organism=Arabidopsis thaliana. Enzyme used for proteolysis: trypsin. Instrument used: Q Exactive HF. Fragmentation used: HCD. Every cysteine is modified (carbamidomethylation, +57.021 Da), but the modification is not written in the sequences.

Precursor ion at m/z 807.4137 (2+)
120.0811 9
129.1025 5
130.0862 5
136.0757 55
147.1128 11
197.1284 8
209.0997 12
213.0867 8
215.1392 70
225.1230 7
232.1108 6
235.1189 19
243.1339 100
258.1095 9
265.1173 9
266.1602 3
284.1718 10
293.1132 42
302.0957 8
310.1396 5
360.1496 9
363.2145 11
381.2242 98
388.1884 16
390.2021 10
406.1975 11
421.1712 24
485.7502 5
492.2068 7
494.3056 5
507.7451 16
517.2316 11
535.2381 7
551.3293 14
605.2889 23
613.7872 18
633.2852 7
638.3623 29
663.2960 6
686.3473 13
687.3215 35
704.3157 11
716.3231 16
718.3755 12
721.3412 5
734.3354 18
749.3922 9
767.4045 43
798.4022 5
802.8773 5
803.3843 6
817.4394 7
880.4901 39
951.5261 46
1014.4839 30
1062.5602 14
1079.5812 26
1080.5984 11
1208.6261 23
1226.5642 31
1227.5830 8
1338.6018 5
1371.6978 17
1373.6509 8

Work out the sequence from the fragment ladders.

Charge 2+ and m/z 807.4137 put the neutral mass of the precursor at 1612.813 Da.

y ladder (C-terminus first), start = water + proton (19.018):
y1 147.1128: +128.0950 = K
y2 284.1718: +137.0590 = H
y3 381.2242: +97.0524 = P
y4 494.3056: +113.0814 = L/I
y5 551.3293: +57.0237 = G
y6 638.3623: +87.0330 = S
y7 767.4045: +129.0422 = E
y8 880.4901: +113.0856 = L/I
y9 951.5261: +71.0360 = A
y10 1079.5812: +128.0551 = Q
y11 1208.6261: +129.0449 = E
y12 1371.6978: +163.0717 = Y
Last y ion to MH+: 242.12 = a gap, perhaps E + L/I, or K + N

b series, read from the N-terminus, starting from a proton (1.007):
b2 243.1339: +242.1266 = a gap, perhaps E + L/I, or K + N
b3 406.1975: +163.0636 = Y
b4 535.2381: +129.0406 = E
b5 663.2960: +128.0579 = Q
b6 734.3354: +71.0394 = A

Reading, N- to C-terminus: <gap 242.1266>YEQALESGLPHK (unresolved stretches are given as masses). Read L as L or I.

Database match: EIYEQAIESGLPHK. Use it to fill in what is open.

242.1266: EI, 242.127 by calculation
Its calculated mass is 1612.810 Da, and the precursor gives 1612.813.

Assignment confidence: very strong, 99%
Assignments: 147.11 y_1 +K | 284.17 y_2 +H | 381.22 y_3 +P | 494.31 y_4 +L | 551.33 y_5 +G | 638.36 y_6 +S | 767.40 y_7 +E | 880.49 y_8 +I | 951.53 y_9 +A | 1079.58 y_10 +Q | 1208.63 y_11 +E | 1371.70 y_12 +Y | 686.35 y_12²⁺ | 243.13 b_2 +EI | 406.20 b_3 +Y | 535.24 b_4 +E | 663.30 b_5 +Q | 734.34 b_6 +A | 129.10 y_1-H2O | 130.09 y_1-NH3 | 266.16 y_2-H2O | 363.21 y_3-H2O | 749.39 y_7-H2O | 1062.56 y_10-NH3 | 225.12 b_2-H2O | 388.19 b_3-H2O | 517.23 b_4-H2O | 716.32 b_6-H2O | 215.14 a_2 | 798.40 precursor-H2O²⁺ | 235.12 int PH | 258.11 int EQ | 265.12 int YE-CO | 293.11 int YE | 421.17 int YEQ | 492.21 int YEQA | 136.08 immonium Y
Likely co-fragmented peptide: IEFPDPNVANENEK/2 at m/z 808.38, with 390.20 b_3 | 633.29 y_5 | 704.32 y_6 | 803.38 y_7 | 1014.48 y_9 | 1226.56 b_11